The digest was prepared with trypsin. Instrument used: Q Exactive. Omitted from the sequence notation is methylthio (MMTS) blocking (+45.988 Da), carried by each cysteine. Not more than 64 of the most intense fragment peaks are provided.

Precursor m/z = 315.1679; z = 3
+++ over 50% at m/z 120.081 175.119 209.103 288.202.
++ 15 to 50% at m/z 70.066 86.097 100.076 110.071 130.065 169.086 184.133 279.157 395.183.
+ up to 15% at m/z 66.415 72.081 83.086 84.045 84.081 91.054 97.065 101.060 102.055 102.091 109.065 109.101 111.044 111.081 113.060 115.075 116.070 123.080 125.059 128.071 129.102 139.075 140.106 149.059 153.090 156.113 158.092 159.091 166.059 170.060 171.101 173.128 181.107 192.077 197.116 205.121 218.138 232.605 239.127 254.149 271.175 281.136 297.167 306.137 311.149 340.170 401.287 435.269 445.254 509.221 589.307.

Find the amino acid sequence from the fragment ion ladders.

Neutral precursor mass: 942.482 Da, from m/z 315.1679 at charge 3+.

Series: y; read from: C-terminus; start: water plus a proton (19.018):
y1 175.119: +156.101 = R
y2 288.202: +113.083 = L/I
y3 435.269: +147.067 = F
The whole peptide (MH+) lies 508.22 above the last y ion, matching a gap (residues unknown)

Beginning at a proton (1.007), read the b ions from the N-terminus:
b2 209.103: +208.096 = a gap consistent with A + H
b3 395.183: +186.080 = W
b4 509.221: +114.038 = N
MH+ minus water minus the last b ion: 416.26 = a gap (residues unknown)

These steps get as far as [208.096]WNFLR, leaving the gaps open. Any L could be I.

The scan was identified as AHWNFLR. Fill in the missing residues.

208.096 Da is AH, whose residues add up to 208.096.
The peptide's calculated mass is 942.482 Da.

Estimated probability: 99%
Annotation:
120.081  immonium F
175.119  y1
288.202  y2
209.103  b2
86.097  immonium L/I
110.071  immonium H
395.183  b3
435.269  y3
159.091  immonium W
158.092  y1-NH3
181.107  a2
509.221  b4
271.175  y2-NH3
218.138  y3++